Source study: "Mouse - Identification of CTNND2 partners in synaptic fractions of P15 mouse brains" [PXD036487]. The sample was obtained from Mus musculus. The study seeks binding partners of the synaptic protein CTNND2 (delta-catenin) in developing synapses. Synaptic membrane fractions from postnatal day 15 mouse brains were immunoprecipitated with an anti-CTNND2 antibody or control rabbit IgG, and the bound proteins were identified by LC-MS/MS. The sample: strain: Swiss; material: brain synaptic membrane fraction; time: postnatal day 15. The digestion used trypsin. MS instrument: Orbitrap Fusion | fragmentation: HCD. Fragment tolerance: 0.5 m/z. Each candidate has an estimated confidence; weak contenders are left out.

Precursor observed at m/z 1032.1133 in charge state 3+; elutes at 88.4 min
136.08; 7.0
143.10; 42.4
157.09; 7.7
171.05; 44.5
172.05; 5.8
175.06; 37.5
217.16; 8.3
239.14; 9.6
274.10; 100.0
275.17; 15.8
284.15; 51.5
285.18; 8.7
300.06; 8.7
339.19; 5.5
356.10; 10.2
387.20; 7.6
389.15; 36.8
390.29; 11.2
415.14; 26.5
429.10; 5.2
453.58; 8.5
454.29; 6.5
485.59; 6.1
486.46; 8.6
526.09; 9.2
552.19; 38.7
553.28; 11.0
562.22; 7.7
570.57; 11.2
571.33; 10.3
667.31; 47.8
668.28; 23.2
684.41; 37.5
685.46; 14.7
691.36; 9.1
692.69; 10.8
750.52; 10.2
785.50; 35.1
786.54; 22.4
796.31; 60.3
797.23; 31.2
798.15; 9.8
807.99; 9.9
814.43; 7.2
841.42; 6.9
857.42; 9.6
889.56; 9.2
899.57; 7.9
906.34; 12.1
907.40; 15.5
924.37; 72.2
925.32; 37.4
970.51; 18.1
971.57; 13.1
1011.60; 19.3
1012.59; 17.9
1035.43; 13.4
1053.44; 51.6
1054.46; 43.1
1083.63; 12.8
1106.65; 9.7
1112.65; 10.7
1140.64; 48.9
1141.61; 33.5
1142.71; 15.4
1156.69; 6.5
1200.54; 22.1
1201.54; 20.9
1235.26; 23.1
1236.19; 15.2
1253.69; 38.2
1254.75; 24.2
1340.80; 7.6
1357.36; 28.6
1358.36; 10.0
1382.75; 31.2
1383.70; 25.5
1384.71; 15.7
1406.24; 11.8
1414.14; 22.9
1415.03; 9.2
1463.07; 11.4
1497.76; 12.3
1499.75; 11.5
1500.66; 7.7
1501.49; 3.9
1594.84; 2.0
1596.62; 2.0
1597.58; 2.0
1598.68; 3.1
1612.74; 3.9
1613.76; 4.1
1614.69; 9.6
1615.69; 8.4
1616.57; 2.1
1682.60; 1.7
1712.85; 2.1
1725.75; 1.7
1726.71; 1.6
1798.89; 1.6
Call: AVLMIRTPEELEDDS(ph)DFEQEDYDVR (very likely)
Formula: C128H197N32O53PS
Error: +0.6 ppm
Intensity explained: 74%
Protein: Catenin alpha-2 (Ctnna2, Q61301)
Location: 626-650
Species: Mus musculus
Residues the ladder does not order: A1-V2, I5-R6, P8-E9, S15-D16
Matched peaks: 175.06 is y1+ | 274.10 is y2+ | 389.15 is y3+ | 552.19 is y4+ | 667.31 is y5+ | 796.31 is y6+ | 924.37 is y7+ | 1053.44 is y8+ | 1200.54 is y9+ | 1340.80 is y21++ | 1406.24 is y22++ | 171.05 is b2+ | 284.15 is b3+ | 415.14 is b4+ | 684.41 is b6+ | 785.50 is b7+ | 1011.60 is b9+ | 1140.64 is b10+ | 1253.69 is b11+ | 1382.75 is b12+ | 1497.76 is b13+ | 1612.74 is b14+ | 157.09 is y1-H2O+ | 906.34 is y7-H2O+ | 907.40 is y7-NH3+ | 1035.43 is y8-H2O+ | 750.52 is y12-H3PO4++ | 807.99 is y13-H3PO4++ | 1235.26 is y20-H3PO4++ | 1594.84 is b14-H2O+ | 841.42 is b15-H3PO4++ | 143.10 is a2+ | 387.20 is a4+ | 1106.65 is y18-H3PO4++ or y17++ | 1463.07 is y23++ or y24-H3PO4++ | 136.08 is Y immonium | 390.29 is y3+ isotope | 553.28 is y4+ isotope | 668.28 is y5+ isotope | 685.46 is b6+ isotope | 786.54 is b7+ isotope | 797.23 is y6+ isotope | 925.32 is y7+ isotope | 1054.46 is y8+ isotope | 1141.61 is b10+ isotope | 1201.54 is y9+ isotope | 1254.75 is b11+ isotope | 1383.70 is b12+ isotope | 1613.76 is b14+ isotope